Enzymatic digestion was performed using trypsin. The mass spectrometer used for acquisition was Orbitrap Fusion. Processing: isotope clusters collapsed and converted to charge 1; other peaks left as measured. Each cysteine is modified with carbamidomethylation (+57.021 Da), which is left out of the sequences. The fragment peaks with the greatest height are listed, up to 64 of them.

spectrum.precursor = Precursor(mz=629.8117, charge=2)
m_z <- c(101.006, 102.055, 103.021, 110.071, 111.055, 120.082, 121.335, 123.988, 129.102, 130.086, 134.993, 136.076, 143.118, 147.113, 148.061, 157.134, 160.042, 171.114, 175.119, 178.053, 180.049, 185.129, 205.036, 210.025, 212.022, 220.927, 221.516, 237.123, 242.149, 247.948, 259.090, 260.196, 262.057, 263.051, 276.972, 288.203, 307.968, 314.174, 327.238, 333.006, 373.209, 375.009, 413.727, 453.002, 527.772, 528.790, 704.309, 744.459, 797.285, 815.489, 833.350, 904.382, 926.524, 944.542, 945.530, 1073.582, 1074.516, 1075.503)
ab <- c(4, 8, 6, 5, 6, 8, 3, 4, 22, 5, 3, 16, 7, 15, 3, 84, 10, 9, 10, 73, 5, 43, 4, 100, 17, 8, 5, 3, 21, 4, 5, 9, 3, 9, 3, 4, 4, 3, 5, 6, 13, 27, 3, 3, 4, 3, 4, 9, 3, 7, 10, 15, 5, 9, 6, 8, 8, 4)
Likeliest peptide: AIGLAESDEPEK - 99%
Modifications: none; Chemical formula: C53H87N13O22; Precursor error: -0.0 ppm; Backbone bonds with an ion: 7 of 11; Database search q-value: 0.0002
Peak labels:
immonium E 102.06
y1-H2O+ 129.10
y1-NH3+ 130.09
y1+ 147.11
a2+ 157.13
b2+ 185.13
b3+ 242.15
y3+ 373.21
y6+ 704.31
y7+ 833.35
y8+ 904.38